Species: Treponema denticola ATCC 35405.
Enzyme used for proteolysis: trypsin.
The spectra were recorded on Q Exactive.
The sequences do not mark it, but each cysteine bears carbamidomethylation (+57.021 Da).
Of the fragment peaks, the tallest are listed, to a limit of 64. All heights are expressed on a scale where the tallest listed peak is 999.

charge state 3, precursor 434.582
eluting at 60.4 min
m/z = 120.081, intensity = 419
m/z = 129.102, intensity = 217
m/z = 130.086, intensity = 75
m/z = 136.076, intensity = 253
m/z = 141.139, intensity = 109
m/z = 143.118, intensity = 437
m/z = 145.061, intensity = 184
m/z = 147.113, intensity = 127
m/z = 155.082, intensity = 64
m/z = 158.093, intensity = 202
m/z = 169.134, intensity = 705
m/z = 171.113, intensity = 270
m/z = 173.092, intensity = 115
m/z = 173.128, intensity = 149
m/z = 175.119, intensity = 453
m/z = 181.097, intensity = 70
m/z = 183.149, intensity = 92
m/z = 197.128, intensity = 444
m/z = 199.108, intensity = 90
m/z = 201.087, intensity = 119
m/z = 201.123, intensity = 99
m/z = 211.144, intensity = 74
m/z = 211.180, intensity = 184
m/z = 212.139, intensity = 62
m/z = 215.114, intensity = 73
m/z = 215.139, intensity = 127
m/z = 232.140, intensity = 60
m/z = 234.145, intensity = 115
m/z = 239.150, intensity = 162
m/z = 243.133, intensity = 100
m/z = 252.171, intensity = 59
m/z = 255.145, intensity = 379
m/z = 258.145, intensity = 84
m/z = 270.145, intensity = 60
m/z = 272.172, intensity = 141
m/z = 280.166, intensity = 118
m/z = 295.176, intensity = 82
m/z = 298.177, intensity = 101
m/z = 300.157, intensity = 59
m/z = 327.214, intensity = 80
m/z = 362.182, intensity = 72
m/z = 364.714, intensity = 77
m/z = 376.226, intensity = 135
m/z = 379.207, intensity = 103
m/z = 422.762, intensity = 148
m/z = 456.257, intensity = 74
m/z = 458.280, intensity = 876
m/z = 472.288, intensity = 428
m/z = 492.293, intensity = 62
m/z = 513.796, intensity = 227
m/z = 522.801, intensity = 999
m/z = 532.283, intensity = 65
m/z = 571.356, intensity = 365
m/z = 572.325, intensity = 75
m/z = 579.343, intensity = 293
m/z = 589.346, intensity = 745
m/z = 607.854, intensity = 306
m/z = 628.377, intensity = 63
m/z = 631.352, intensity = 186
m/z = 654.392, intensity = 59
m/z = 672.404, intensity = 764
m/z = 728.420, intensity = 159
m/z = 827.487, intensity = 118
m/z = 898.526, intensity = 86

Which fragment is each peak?
y1 +R	175.119
y2 +G	232.140
y3 +F	379.207
y4 +L	492.293
y5 +P	589.346
y5^2	295.176
y7^2 +VR	422.762
y8^2 +A	458.280
y9^2 +E	522.801
y10^2 +L	579.343
y11^2 +G	607.854
b2 +SG	145.061
b3 +L	258.145
y1-NH3	158.093
y2-NH3	215.114
y3-NH3	362.182
y6-NH3	728.420
y6-NH3^2	364.714
y7-NH3	827.487
y8-NH3	898.526
y9-H2O^2	513.796
GL-CO internal	143.118
GL internal	171.113
EA-CO internal	173.092
PL-CO internal	183.149
EA internal	201.087
PL internal	211.144
LE-CO internal	215.139
LE internal	243.133
GLE internal	300.157
AVR internal	327.214
EAVR internal	456.257
imm(F)	120.081

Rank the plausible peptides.
SGLEAVRPLFGR (0.99)